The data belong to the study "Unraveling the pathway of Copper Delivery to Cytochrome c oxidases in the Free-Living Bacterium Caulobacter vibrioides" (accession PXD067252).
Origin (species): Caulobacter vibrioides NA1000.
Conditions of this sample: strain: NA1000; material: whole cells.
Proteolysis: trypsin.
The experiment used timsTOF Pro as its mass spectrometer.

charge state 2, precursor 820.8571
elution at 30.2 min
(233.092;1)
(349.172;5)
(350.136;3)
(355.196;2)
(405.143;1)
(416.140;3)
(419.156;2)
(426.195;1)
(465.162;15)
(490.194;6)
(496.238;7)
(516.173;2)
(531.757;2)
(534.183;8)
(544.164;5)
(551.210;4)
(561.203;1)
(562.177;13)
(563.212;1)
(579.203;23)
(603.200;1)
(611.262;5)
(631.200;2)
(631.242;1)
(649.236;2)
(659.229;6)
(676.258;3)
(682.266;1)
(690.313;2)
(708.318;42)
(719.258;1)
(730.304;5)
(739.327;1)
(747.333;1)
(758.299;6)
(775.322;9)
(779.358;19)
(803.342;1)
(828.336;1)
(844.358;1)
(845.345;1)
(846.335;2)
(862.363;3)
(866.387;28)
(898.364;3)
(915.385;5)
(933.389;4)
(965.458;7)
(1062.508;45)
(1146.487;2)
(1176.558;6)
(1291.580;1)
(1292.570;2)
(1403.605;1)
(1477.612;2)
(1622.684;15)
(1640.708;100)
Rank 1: YGEDNPVSAPDFSDK
Assignment confidence: very strong
Modifications: none
Calculated monoisotopic mass: 1639.7002 Da
Error: -0.3 ppm
From protein: Zn-dependent protease TldD (CCNA_03522, A0A0H3CDI5)
Observed mass: 1639.700 Da
Peptide ends: one end was not made by the enzyme
Ions assigned:
y(3) 349.172
b(3) 350.136
int(PVSA) 355.196
int(GEDN) 416.140
int(DNPV) 426.195
b(4) 465.162
y(4) 496.238
y(10)++ 531.757
a(5) 551.210
b(5)-NH3 562.177
b(5) 579.203
y(5) 611.262
b(6)-NH3 659.229
b(6) 676.258
y(6)-H2O 690.313
y(6) 708.318
y(14)++ 739.327
a(7) 747.333
b(7)-NH3 758.299
b(7) 775.322
y(7) 779.358
b(8)-H2O 844.358
b(8) 862.363
y(8) 866.387
b(9)-H2O 915.385
b(9) 933.389
y(9) 965.458
y(10) 1062.508
y(11) 1176.558
y(12) 1291.580
y(13)-NH3 1403.605
prec 1640.708